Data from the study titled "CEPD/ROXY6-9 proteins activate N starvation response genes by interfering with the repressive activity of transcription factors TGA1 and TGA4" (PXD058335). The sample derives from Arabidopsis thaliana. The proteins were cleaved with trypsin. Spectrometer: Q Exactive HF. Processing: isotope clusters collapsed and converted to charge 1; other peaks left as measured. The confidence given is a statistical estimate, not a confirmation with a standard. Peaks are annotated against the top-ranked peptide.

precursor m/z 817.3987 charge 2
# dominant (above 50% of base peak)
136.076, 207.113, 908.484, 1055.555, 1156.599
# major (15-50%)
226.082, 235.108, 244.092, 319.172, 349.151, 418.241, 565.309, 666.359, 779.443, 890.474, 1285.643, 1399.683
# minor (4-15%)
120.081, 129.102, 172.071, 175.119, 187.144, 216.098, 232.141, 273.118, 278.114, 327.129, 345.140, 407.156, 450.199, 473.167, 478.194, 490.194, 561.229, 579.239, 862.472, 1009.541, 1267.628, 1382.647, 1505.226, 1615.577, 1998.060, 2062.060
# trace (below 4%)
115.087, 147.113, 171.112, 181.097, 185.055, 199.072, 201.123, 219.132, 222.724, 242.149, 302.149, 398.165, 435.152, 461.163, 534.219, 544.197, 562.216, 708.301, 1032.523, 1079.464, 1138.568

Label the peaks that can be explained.
ion	m/z
y1	175.119
y2	232.141
y3	319.172
y4	418.241
y5	565.309
y6	666.359
y7	779.443
y8	908.484
y9	1055.555
y10	1156.599
y11	1285.643
y12	1399.683
b2	235.108
b3	349.151
b4	478.194
b5	579.239
y3-NH3	302.149
y8-H2O	890.474
y11-H2O	1267.628
y12-NH3	1382.647
b4-NH3	461.163
b5-H2O	561.229
b5-NH3	562.216
b6-H2O	708.301
a2	207.113
a4	450.199
internal NE-CO	216.098
internal NE-H2O	226.082
internal NE	244.092
internal YN	278.114
internal NET-H2O	327.129
internal NET	345.140
internal YNE	407.156
imm F	120.081
imm Y	136.076

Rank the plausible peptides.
{"AYNETFT[+27.9949]LTFVSGR": "probable, 90%"}

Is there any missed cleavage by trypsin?
Zero missed sites.